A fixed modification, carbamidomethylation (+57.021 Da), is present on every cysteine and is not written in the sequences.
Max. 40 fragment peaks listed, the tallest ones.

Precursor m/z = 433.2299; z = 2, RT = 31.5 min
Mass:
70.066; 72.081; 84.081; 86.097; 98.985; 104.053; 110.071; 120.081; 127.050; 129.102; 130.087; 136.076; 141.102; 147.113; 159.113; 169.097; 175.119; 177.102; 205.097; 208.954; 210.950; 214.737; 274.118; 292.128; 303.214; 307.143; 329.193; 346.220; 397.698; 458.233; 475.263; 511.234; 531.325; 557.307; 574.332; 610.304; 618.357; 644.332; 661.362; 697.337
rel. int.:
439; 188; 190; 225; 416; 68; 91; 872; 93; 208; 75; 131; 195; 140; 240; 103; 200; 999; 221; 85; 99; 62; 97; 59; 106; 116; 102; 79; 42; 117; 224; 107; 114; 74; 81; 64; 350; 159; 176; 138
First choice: GFSVEK(+43.01)R, probability 90%
Molecular formula: C37H60N12O12 | Calculated mass: 864.4454 Da | Error: -0.1 ppm | Cleavages seen: 5 of 6 | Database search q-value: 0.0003 | Protein: Fibrinogen C-terminal domain-containing protein (DPMN_084409, A0A9D3YBR1) | Residues: 67-73 | Organism: Dreissena polymorpha | Order not fixed by the main ion series: G1-F2
Fragment assignments:
- 72.08: immonium V
- 120.08: immonium F
- 175.12: y1
- 177.10: a2
- 205.10: b2
- 274.12: b3-H2O
- 292.13: b3
- 329.19: y2-NH3
- 346.22: y2
- 458.23: y3-NH3
- 475.26: y3
- 557.31: y4-NH3
- 574.33: y4
- 644.33: y5-NH3
- 661.36: y5

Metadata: The sample material stems from Dreissena polymorpha. Digestion: trypsin. Measured on Q Exactive HF.